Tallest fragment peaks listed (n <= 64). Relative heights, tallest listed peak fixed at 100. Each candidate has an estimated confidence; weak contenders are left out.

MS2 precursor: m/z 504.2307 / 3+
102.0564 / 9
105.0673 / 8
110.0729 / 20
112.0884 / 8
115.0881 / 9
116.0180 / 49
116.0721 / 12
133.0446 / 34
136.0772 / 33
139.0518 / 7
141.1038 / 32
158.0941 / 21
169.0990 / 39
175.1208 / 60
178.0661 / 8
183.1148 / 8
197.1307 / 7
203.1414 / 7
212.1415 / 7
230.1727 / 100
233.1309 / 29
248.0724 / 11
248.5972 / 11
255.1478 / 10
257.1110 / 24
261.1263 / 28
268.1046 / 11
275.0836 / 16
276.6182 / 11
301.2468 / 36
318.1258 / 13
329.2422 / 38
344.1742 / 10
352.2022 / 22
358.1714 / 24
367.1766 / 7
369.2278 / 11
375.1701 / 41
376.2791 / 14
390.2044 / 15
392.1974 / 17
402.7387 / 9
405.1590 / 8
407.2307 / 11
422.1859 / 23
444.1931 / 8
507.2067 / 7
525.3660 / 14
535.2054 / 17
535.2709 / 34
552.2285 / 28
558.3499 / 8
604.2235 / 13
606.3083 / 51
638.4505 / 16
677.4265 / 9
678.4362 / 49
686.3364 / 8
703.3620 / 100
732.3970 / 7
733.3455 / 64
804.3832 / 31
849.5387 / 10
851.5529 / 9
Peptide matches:
#1 PYNC(cam)C(cam)LPALSC(cam)R - secure, 99%
Mods: carbamidomethylation on C4, carbamidomethylation on C5 and carbamidomethylation on C11
Formula: C62H99N19O19S3
Precursor mass error: +11.6 ppm
Backbone bonds with an ion: 8 of 11
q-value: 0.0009
From protein: Keratin, type I cuticular Ha1 (Krt31, Q61765)
Residues: 2-13
Neutral mass: 1509.670 Da
Order not shown by the fragments: P1-Y2, C5-L6, S10-C11
Marked peaks: 112.0884 immonium R-NH3, 133.0446 immonium C(cam), 136.0772 immonium Y, 158.0941 y1-NH3, 175.1208 y1, 233.1309 a2, 261.1263 b2, 318.1258 y2-NH3, 375.1701 b3, 405.1590 y3-NH3, 422.1859 y3, 507.2067 a4, 535.2054 b4, 535.2709 y4, 606.3083 y5, 686.3364 y6-NH3, 703.3620 y6

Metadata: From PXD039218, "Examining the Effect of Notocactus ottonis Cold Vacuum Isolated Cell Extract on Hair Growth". Experimental condition: organism: Mus musculus; material: skin; treatment: vehicle (propylene glycol, ethanol, water); time: 1 week; fraction: 4. Enzyme used for proteolysis: trypsin. Recorded with HCD fragmentation (instrument: Q Exactive).